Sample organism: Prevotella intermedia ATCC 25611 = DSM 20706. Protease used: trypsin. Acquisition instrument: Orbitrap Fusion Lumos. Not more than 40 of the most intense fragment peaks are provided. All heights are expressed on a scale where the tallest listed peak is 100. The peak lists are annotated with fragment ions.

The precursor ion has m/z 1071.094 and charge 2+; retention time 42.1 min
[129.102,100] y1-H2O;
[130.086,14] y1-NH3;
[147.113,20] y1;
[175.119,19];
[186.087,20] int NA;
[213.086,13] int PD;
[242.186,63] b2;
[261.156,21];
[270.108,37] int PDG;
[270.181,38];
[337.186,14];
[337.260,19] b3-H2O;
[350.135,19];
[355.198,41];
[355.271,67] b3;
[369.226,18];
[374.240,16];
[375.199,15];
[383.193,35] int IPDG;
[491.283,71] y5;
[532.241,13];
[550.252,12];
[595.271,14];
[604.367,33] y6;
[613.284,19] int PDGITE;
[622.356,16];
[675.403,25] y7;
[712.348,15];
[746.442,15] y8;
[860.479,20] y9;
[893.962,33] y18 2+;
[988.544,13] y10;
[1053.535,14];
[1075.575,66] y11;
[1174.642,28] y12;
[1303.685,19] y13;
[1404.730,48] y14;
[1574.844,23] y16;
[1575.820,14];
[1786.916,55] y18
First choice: LKIPDGITEVSQNAAIGSSIK (prob. 99%)
Elemental formula: C93H161N25O32 | Explained intensity: 74% | Bond coverage: 14 of 20